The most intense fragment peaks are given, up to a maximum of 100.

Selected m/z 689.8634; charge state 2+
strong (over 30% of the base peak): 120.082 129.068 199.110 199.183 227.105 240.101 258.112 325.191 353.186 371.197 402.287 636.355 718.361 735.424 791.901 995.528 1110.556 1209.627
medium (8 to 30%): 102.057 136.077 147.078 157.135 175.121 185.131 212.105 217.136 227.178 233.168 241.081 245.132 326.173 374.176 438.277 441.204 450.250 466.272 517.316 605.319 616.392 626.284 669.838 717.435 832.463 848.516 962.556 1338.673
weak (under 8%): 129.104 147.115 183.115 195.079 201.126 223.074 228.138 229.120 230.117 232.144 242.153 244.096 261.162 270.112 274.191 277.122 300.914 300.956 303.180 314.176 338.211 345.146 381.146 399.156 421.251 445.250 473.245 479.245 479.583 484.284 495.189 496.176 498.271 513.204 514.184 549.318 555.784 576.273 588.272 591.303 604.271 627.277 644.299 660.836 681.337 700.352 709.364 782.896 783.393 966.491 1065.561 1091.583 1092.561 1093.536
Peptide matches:
  EGTENIVSVFAGR [99%]
Formula: C59H95N17O21 | Monoisotopic mass: 1377.6888 Da | Intensity explained: 16% | Bond coverage: 10 of 12 | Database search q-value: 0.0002
Peak assignments: a1 at 102.06 | imm(F) at 120.08 | y1 at 175.12 | y2 at 232.14 | b3-H2O at 270.11 | y3 at 303.18 | b4-H2O at 399.16 | y4 at 450.25 | b5-H2O at 513.20 | b5-NH3 at 514.18 | y5 at 549.32 | b6-H2O at 626.28 | b6-NH3 at 627.28 | y6 at 636.36 | b6 at 644.30 | precursor-NH3++ at 681.34 | y7 at 735.42 | y8 at 848.52 | y9 at 962.56 | y10 at 1091.58
Apparently also in the isolation window: EQLIFPEVDYDTVDKVR, charge 3, m/z 689.36; its peaks: b2 at 258.11 | y2 at 274.19 | b3 at 371.20 | y3 at 402.29 | b4 at 484.28 | y4 at 517.32 | y6 at 717.44 | y7 at 832.46 | y8 at 995.53 | y9 at 1110.56 | y10 at 1209.63 | y11 at 1338.67

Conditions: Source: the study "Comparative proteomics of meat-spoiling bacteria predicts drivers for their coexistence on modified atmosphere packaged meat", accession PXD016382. Sample details: material: bacterial cells; medium: meat simulation medium; time: exponential growth phase. The proteins were cleaved with trypsin. How were the spectra acquired? On Q Exactive HF-X, using HCD.